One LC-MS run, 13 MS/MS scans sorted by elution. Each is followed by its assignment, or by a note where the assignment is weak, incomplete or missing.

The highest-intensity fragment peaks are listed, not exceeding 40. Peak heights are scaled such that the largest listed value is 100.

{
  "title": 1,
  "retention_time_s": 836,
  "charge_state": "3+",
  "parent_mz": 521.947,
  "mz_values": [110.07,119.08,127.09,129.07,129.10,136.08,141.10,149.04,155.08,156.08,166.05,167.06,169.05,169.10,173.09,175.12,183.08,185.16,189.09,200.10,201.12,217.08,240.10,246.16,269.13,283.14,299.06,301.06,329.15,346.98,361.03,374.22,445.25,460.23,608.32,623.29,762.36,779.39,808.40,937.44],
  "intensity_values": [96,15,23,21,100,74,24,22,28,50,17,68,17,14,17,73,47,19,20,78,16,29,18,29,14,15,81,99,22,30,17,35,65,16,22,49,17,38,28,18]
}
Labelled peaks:
- 175.12: y1 +R
- 460.23: y4 +NGN
- 623.29: y5 +Y
- 808.40: y6 +K[+57.0215]
- 173.09: b3(2+) +KSE
- 136.08: immonium Y
Suggested sequence: KSEVAQIK[+57.0215]YNGNR 0.40

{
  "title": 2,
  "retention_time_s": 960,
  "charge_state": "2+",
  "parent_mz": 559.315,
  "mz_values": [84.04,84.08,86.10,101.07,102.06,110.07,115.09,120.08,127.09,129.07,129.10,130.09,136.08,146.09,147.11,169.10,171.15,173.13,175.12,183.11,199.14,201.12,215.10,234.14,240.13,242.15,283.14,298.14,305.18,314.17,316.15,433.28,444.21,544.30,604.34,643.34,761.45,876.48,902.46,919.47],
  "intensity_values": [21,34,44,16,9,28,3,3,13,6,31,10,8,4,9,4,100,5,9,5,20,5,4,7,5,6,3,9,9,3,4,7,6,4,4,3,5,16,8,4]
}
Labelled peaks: -
Suggested sequence: unassigned

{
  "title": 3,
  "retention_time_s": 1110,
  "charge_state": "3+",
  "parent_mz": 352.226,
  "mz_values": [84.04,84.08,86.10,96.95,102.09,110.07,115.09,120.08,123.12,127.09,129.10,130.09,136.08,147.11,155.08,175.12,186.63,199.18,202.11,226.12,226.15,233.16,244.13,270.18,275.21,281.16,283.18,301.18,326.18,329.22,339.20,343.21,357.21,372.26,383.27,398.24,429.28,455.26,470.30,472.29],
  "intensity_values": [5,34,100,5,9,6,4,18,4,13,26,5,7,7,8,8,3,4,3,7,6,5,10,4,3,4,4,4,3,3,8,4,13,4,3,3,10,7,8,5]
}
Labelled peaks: -
Suggested sequence: unidentified

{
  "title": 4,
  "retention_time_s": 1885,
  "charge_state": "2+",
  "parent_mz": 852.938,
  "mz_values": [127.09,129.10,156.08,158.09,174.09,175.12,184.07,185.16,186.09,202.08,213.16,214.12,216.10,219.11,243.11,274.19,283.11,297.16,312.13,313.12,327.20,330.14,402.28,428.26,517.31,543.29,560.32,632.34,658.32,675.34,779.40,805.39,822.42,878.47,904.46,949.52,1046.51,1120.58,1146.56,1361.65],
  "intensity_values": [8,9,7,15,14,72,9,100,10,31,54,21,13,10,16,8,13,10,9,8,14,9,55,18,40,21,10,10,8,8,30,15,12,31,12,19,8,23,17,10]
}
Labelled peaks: -
Suggested sequence: no reliable match

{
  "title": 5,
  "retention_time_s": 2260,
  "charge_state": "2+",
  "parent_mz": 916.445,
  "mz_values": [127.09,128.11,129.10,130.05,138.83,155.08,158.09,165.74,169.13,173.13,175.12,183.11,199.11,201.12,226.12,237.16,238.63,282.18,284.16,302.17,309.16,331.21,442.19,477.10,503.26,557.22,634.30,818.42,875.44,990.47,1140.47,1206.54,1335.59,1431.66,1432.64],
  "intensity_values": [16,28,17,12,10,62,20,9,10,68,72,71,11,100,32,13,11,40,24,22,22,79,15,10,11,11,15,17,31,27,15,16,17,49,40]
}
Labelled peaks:
- 175.12: y1 +R
- 331.21: y3 +GV
- 503.26: y4 +D[+57.0215]
- 634.30: y5 +M
- 875.44: y7 +QI
- 990.47: y8 +D
- 1206.54: y10 +TD
- 1431.66: y13 +PGA
- 201.12: b2 +VT
- 158.09: y1-NH3
- 183.11: b2-H2O
- 282.18: b3-H2O
- 173.13: a2
- 127.09: int PG-CO
- 155.08: int PG
- 199.11: int TP
- 226.12: int PGA
- 284.16: int TVT-H2O
- 302.17: int TVT
- 442.19: int PGATD
- 557.22: int PGATDD
Suggested sequence: VTVTPGATDDQIMD[+57.0215]GVR 0.65; or VTVTPGATDDQIM[+57.0215]DGVR 0.10

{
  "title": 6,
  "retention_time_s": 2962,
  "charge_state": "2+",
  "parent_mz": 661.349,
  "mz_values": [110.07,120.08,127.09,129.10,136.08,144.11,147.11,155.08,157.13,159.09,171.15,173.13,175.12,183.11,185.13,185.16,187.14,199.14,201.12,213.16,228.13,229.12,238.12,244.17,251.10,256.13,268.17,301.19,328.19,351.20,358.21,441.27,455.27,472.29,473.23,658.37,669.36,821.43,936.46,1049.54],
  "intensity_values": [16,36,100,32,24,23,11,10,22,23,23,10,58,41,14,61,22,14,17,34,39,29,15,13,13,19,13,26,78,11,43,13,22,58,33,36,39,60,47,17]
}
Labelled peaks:
- 147.11: y1 +K
- 244.17: y2 +P
- 199.14: b2 +VV
- 129.10: y1-H2O
- 328.19: y3-NH3
- 171.15: a2
- 120.08: immonium F
Suggested sequence: VVMELFADATPK via the M+1 peak 0.30

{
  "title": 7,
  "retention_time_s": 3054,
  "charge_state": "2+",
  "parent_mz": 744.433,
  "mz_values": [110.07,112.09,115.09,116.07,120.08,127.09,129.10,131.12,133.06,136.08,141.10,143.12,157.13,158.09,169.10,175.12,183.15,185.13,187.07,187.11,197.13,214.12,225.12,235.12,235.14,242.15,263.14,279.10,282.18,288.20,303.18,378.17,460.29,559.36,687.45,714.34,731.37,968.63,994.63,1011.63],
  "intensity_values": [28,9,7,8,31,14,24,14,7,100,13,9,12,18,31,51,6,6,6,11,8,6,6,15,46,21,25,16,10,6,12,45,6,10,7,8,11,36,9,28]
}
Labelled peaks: -
Suggested sequence: unknown

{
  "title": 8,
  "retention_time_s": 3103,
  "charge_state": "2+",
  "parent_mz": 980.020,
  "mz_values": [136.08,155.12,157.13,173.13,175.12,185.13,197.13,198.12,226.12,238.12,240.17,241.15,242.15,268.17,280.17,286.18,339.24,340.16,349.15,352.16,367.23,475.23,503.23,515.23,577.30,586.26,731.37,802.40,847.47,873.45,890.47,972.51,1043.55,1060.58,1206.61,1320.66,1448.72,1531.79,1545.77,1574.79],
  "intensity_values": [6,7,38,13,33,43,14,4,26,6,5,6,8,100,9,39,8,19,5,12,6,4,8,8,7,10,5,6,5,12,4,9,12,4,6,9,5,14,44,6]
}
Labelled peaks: -
Suggested sequence: unassigned

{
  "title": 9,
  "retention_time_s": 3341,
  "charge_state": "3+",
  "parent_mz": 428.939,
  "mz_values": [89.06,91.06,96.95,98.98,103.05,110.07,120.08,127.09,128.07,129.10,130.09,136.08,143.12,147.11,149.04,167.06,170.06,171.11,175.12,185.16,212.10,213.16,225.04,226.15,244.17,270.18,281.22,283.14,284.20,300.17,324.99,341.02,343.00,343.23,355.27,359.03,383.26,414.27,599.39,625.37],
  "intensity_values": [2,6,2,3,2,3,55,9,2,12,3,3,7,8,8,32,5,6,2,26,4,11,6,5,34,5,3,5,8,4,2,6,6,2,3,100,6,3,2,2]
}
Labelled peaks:
- 147.11: y1 +K
- 244.17: y2 +P
- 343.23: y3 +V
- 414.27: y4 +A
- 213.16: b2 +IV
- 383.26: b4 +IG
- 129.10: y1-H2O
- 130.09: y1-NH3
- 226.15: y2-H2O
- 625.37: y6-NH3
- 185.16: a2
- 355.27: a4
- 270.18: int VIG
- 284.20: int IGL
- 300.17: int GK[+43.0058]A
- 120.08: immonium F
Suggested sequence: IVIGLFGK[+43.0058]AVPK 0.85
Mods: carbamylation on K8
Explained intensity: 46%
Bond coverage: 6 of 11

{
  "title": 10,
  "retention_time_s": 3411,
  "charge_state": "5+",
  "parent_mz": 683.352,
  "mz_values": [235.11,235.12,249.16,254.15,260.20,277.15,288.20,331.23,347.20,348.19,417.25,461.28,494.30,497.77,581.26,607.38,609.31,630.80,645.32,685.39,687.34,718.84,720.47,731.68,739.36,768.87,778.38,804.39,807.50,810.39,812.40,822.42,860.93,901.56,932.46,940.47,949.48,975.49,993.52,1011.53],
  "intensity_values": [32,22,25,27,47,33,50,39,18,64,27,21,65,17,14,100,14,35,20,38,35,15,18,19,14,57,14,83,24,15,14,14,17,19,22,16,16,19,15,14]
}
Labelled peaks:
- 260.20: y2 +LK
- 331.23: y3 +A
- 494.30: y4 +Y
- 607.38: y5 +I
- 720.47: y6 +I
- 807.50: y7 +S
- 461.28: y8(2+) +N
- 932.46: b9
- 254.15: b3-H2O
- 348.19: int IYA
- 739.36: int PHYNLN
Suggested sequence: LSAEHGSLHK[+14.0157]NTM[+15.9949]FVPHYNLNANSIIYALK 0.20; or LSAE[+14.0157]HGSLHKNTM[+15.9949]FVPHYNLNANSIIYALK 0.15

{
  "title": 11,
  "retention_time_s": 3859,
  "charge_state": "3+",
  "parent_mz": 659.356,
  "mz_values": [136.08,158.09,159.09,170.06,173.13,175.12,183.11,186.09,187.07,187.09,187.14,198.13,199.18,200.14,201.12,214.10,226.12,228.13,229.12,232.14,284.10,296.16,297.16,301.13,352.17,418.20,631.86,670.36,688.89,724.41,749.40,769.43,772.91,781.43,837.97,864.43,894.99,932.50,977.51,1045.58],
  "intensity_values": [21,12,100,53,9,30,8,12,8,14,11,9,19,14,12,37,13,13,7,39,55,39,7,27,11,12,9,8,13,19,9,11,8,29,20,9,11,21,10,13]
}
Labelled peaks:
- 175.12: y1 +R
- 749.40: y7
- 864.43: y8 +D
- 977.51: y9 +L
- 158.09: y1-NH3
- 199.18: a2
Suggested sequence: LLDAVEDLKLDSLVMGSR via the M+2 peak 0.80; or WNAGSYHIKRGLNFVGR via the M+1 peak 0.15

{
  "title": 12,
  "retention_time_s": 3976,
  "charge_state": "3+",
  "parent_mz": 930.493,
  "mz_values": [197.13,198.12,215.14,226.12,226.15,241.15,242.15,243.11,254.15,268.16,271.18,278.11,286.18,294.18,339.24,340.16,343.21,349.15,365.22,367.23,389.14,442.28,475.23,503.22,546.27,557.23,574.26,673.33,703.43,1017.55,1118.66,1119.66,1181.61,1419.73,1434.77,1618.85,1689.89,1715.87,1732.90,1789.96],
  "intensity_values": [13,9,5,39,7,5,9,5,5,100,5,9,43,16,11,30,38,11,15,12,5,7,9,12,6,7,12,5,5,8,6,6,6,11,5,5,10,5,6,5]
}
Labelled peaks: -
Suggested sequence: none found

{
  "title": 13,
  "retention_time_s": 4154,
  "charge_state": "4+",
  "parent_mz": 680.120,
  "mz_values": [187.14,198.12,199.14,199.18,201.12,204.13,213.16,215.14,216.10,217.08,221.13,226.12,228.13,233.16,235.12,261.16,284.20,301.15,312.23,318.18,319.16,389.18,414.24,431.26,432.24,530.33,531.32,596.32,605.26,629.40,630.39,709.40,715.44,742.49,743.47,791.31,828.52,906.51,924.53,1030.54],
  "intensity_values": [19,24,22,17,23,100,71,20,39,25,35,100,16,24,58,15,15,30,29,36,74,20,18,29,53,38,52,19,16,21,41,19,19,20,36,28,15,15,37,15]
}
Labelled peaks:
- 204.13: y2 +GK
- 319.16: y3 +N[+0.9840]
- 432.24: y4 +L
- 531.32: y5 +V
- 630.39: y6 +V
- 743.47: y7 +L
- 924.53: b8
- 301.15: y3-H2O
- 414.24: y4-H2O
- 198.12: b2-H2O
- 906.51: b8-H2O
- 312.23: int LVV
- 389.18: int PQY
- 596.32: int PHTLF
- 605.26: int PQYTD
- 709.40: int PHTLFL
Suggested sequence: SKPHTLFLPQYTDADFILVVLN[+0.9840]GK 0.90
Mods: deamidation on N22
Explained intensity: 45%
Bond coverage: 7 of 23

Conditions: The digestion used trypsin. Ion dissociation was performed by HCD.